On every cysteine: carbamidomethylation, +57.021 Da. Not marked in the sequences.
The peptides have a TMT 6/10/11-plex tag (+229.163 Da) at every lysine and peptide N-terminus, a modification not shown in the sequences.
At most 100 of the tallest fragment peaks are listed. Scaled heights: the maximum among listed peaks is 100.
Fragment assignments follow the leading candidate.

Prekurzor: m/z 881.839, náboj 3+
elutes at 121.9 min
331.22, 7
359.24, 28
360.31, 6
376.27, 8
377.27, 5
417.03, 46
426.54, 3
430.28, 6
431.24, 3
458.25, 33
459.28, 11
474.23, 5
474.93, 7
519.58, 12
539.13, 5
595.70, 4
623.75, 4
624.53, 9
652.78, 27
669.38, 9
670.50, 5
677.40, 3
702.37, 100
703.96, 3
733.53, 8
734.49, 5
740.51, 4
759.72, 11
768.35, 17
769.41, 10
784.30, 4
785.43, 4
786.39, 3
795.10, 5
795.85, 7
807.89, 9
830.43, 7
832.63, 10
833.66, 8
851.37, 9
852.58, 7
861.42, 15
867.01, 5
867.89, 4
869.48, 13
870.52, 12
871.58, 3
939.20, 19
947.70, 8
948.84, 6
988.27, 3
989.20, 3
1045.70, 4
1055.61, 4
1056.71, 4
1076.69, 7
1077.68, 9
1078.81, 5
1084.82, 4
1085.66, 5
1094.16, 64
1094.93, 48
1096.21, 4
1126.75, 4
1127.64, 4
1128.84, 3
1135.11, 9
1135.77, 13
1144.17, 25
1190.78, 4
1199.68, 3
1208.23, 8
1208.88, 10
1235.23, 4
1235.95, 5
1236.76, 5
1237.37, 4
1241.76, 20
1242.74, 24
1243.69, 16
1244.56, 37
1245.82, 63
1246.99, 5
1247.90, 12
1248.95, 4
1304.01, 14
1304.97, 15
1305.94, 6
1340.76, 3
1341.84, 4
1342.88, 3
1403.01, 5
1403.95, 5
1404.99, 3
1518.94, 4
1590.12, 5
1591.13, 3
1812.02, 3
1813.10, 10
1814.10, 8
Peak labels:
376.27	y1
733.53	y2
832.63	y3
417.03	y3^2
947.70	y4
1076.69	y5
1304.01	y8
652.78	y8^2
1403.01	y9
702.37	y9^2
759.72	y10^2
795.10	y11^2
988.27	y14^2
359.24	b1
458.25	b2
669.38	b4
768.35	b5
869.48	b6
1055.61	b7
1126.75	b8
1241.76	b9
1340.76	b10
1812.02	b15
1135.11	b17^2
851.37	b6-H2O
331.22	a1
430.28	a2
360.31	b1 iso1
459.28	b2 iso1
670.50	b4 iso1
769.41	b5 iso1
948.84	y4 iso1
Leading candidate: EVPNVTWADVGGLEDVKK (99%)
Modified residues: only the fixed ones
Elemental formula: C111[13C]12H198N25[15N]3O35
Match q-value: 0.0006
Protein match: Cell division control protein 48 E (PAPYR_6990, A0ABQ8UE22)
Location: 536-553
Species: Paratrimastix pyriformis
Precursor neutral mass: 2642.495 Da
Peptide ends: one end was not made by the enzyme

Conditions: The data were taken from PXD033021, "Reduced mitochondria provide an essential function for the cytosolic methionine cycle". This sample is of Paratrimastix pyriformis origin. Sample conditions: material: cells; tmt channels: differential centrifugation subcellular fractions (LOPIT). Proteins were cut into peptides with trypsin. Note that the data were acquired on Orbitrap Fusion with CID fragmentation. The fragment scans are low resolution (about ±0.5 m/z).